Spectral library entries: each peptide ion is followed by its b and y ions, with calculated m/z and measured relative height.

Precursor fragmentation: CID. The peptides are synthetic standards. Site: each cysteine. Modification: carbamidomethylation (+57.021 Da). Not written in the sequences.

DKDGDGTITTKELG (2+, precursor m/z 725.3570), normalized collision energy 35
244.129;4 (b2)
359.156;18 (b3)
381.224;2 (y7²⁺)
416.178;8 (b4)
446.261;18 (y4)
452.206;6 (b9²⁺)
460.258;8 (y9²⁺)
502.730;24 (b10²⁺)
531.205;57 (b5)
547.309;16 (y5)
566.778;6 (b11²⁺)
588.226;4 (b6)
631.299;84 (b12²⁺)
648.356;39 (y6)
667.844;61 (y13²⁺)
687.841;100 (b13²⁺)
689.274;22 (b7)
761.440;12 (y7)
802.358;31 (b8)
862.488;4 (y8)
903.405;22 (b9)
919.509;55 (y9)
1004.453;14 (b10)
1034.536;4 (y10)
1091.558;24 (y11)
1132.548;29 (b11)
1206.585;20 (y12)
1261.591;6 (b12)

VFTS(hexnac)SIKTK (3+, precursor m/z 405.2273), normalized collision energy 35
247.144;14 (b2)
248.160;3 (y2)
288.689;1 (y5²⁺)
348.192;4 (b3)
376.255;1 (y3)
433.745;3 (y6²⁺)
484.269;100 (y7²⁺)
557.803;21 (y8²⁺)

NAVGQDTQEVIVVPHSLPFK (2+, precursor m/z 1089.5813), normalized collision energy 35
391.234;5 (y3)
470.236;1 (b5)
504.318;3 (y4)
585.263;3 (b6)
591.350;4 (y5)
682.900;2 (y12²⁺)
686.310;4 (b7)
728.409;5 (y6)
797.454;2 (y14²⁺)
814.369;1 (b8)
825.462;100 (y7)
837.926;1 (b16²⁺)
854.967;1 (y15²⁺)
894.468;2 (b17²⁺)
918.996;1 (y16²⁺)
924.530;31 (y8)
942.994;1 (b18²⁺)
943.412;4 (b9)
947.507;8 (y17²⁺)
997.041;4 (y18²⁺)
1016.529;3 (b19²⁺)
1023.599;23 (y9)
1032.560;3 (y19²⁺)
1042.480;11 (b10)
1136.683;18 (y10)
1155.564;9 (b11)
1235.751;5 (y11)
1254.632;15 (b12)
1353.701;21 (b13)
1364.794;5 (y12)
1492.852;4 (y13)
1587.812;1 (b15)
1593.900;4 (y14)
1674.845;2 (b16)
1708.927;1 (y15)
1787.929;5 (b17)
1894.007;2 (y17)

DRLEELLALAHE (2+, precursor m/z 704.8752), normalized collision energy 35
272.135;2 (b2)
285.119;23 (y2)
356.156;11 (y3)
385.219;2 (b3)
435.240;2 (b7²⁺)
469.241;9 (y4)
470.759;10 (b8²⁺)
512.769;3 (y9²⁺)
514.262;8 (b4)
527.301;7 (b9²⁺)
540.278;14 (y5)
562.819;3 (b10²⁺)
569.311;9 (y10²⁺)
631.349;43 (b11²⁺)
643.305;8 (b5)
647.362;59 (y11²⁺)
653.362;5 (y6)
756.389;7 (b6)
766.446;5 (y7)
869.473;18 (b7)
895.488;6 (y8)
940.510;29 (b8)
1024.531;2 (y9)
1053.594;40 (b9)
1124.631;100 (b10)
1137.615;3 (y10)

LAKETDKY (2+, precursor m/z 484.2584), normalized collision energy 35
182.081;24 (y1)
185.128;14 (b2)
310.176;34 (y2)
313.223;7 (b3)
329.674;4 (b6²⁺)
392.198;100 (y6²⁺)
393.721;39 (b7²⁺)
425.203;9 (y3)
427.716;46 (y7²⁺)
442.266;22 (b4)
526.251;22 (y4)
543.314;7 (b5)
655.293;43 (y5)
658.341;55 (b6)
783.388;38 (y6)
786.436;38 (b7)
854.425;13 (y7)

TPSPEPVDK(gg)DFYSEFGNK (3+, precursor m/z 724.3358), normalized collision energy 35
261.156;2 (y2)
286.140;8 (b3)
318.177;10 (y3)
341.164;3 (y6²⁺)
383.193;1 (b4)
422.695;1 (y7²⁺)
465.246;26 (y4)
496.230;5 (y8²⁺)
512.235;43 (b5)
533.264;11 (b9²⁺)
553.743;4 (y9²⁺)
590.778;24 (b10²⁺)
594.288;19 (y5)
609.288;3 (b6)
664.312;16 (b11²⁺)
674.812;50 (y10²⁺)
681.320;100 (y6)
708.356;34 (b7)
732.326;11 (y11²⁺)
745.844;7 (b12²⁺)
781.860;5 (y12²⁺)
789.360;5 (b13²⁺)
823.383;35 (b8)
830.386;55 (y13²⁺)
844.384;87 (y7)
853.881;5 (b14²⁺)
894.907;12 (y14²⁺)
927.415;3 (b15²⁺)
943.434;57 (y15²⁺)
955.926;1 (b16²⁺)
986.950;34 (y16²⁺)
991.452;49 (y8)
1012.947;10 (b17²⁺)
1035.476;6 (y17²⁺)
1065.521;3 (b9)
1106.479;24 (y9)
1180.548;4 (b10)
1327.616;1 (b11)
1348.617;3 (y10)
1463.644;1 (y11)
1490.680;1 (b12)

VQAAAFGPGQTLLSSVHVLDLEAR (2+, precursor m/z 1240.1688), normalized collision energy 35
370.208;1 (b4)
375.199;4 (y3)
441.246;3 (b5)
488.283;45 (y4)
588.314;6 (b6)
603.310;22 (y5)
645.336;5 (b7)
716.394;50 (y6)
799.410;2 (b9)
815.462;35 (y7)
832.941;2 (b17²⁺)
869.478;3 (y16²⁺)
918.005;28 (y17²⁺)
927.468;7 (b10)
939.018;5 (b19²⁺)
946.515;54 (y18²⁺)
952.521;100 (y8)
996.531;1 (b20²⁺)
1020.050;52 (y19²⁺)
1028.516;5 (b11)
1051.589;24 (y9)
1053.073;14 (b21²⁺)
1055.568;34 (y20²⁺)
1091.087;23 (y21²⁺)
1117.594;6 (b22²⁺)
1126.605;41 (y22²⁺)
1138.621;48 (y10)
1141.600;6 (b12)
1153.113;1 (b23²⁺)
1190.635;3 (y23²⁺)
1225.654;84 (y11)
1254.684;3 (b13)
1338.738;51 (y12)
1341.716;4 (b14)
1428.748;2 (b15)
1451.822;28 (y13)
1527.817;4 (b16)
1552.869;42 (y14)
1664.875;23 (b17)
1680.928;9 (y15)
1737.949;6 (y16)
1763.944;31 (b18)
1835.002;41 (y17)
1877.028;15 (b19)
1892.024;51 (y18)
1992.055;22 (b20)

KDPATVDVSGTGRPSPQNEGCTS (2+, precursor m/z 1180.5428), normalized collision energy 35
367.128;2 (y3)
412.219;2 (b4)
513.267;2 (b5)
553.192;2 (y5)
612.335;6 (b6)
667.235;3 (y6)
691.357;2 (b14²⁺)
695.804;1 (y13²⁺)
727.362;20 (b7)
767.831;1 (y15²⁺)
826.430;7 (b8)
847.429;7 (b17²⁺)
874.879;2 (y17²⁺)
892.346;22 (y8)
904.450;4 (b18²⁺)
913.463;6 (b9)
968.972;14 (b19²⁺)
970.484;3 (b10)
979.379;3 (y9)
997.482;8 (b20²⁺)
1058.982;100 (y21²⁺)
1071.532;3 (b11)
1076.431;34 (y10)
1077.498;18 (b21²⁺)
1116.495;6 (y22²⁺)
1128.553;23 (b12)
1232.532;5 (y11)
1284.654;24 (b13)
1289.554;19 (y12)
1390.602;8 (y13)
1447.623;28 (y14)
1468.739;6 (b15)
1534.655;44 (y15)
1565.792;2 (b16)
1633.724;52 (y16)
1693.850;6 (b17)
1748.750;29 (y17)
1807.893;1 (b18)
1847.819;8 (y18)
1948.866;6 (y19)

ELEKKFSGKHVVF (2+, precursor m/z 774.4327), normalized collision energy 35
372.177;2 (b3)
500.271;1 (b4)
501.282;7 (y4)
588.848;9 (y10²⁺)
628.366;9 (b5)
629.377;2 (y5)
642.359;50 (b11²⁺)
653.369;3 (y11²⁺)
686.398;3 (y6)
691.893;100 (b12²⁺)
709.911;9 (y12²⁺)
862.467;2 (b7)
920.499;11 (y8)
1047.583;12 (b9)
1048.594;13 (y9)

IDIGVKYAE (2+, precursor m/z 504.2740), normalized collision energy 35
148.060;7 (y1)
219.098;5 (y2)
229.118;42 (b2)
342.202;20 (b3)
382.161;9 (y3)
390.219;35 (y7²⁺)
395.229;1 (b7²⁺)
399.224;12 (b4)
430.747;4 (b8²⁺)
447.732;6 (y8²⁺)
498.292;24 (b5)
510.256;26 (y4)
609.324;22 (y5)
626.387;7 (b6)
666.346;100 (y6)
779.430;94 (y7)
789.451;9 (b7)
860.488;35 (b8)
894.457;12 (y8)

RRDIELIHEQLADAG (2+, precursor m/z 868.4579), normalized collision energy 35
428.236;2 (b3)
517.299;1 (b8²⁺)
574.283;1 (y6)
581.820;4 (b9²⁺)
645.849;3 (b10²⁺)
670.363;2 (b5)
702.391;3 (b11²⁺)
737.910;6 (b12²⁺)
783.447;1 (b6)
795.423;100 (b13²⁺)
830.942;6 (b14²⁺)
840.385;4 (y8)
896.531;2 (b7)
1033.590;2 (b8)
1066.553;1 (y10)
1162.633;4 (b9)
1308.679;3 (y12)

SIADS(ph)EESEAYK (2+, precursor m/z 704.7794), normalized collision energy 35
201.123;3 (b2)
272.160;10 (b3)
310.176;15 (y2)
363.669;1 (y6²⁺)
381.213;19 (y3)
387.187;9 (b4)
428.190;2 (y7²⁺)
510.256;9 (y4)
511.689;2 (y8²⁺)
554.186;6 (b5)
569.203;3 (y9²⁺)
597.288;27 (y5)
604.721;100 (y10²⁺)
661.263;11 (y11²⁺)
683.228;5 (b6)
726.330;18 (y6)
812.271;7 (b7)
855.373;7 (y7)
899.303;3 (b8)
1022.371;17 (y8)
1028.346;4 (b9)
1099.383;5 (b10)
1137.398;23 (y9)
1208.435;57 (y10)
1262.446;6 (b11)

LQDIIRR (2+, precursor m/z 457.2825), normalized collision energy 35
175.119;39 (y1)
242.150;15 (b2)
279.198;100 (y4²⁺)
331.220;6 (y2)
336.711;25 (y5²⁺)
357.177;23 (b3)
370.227;4 (b6²⁺)
400.741;30 (y6²⁺)
444.304;20 (y3)
470.261;4 (b4)
557.388;16 (y4)
583.345;1 (b5)
672.415;18 (y5)
739.446;34 (b6)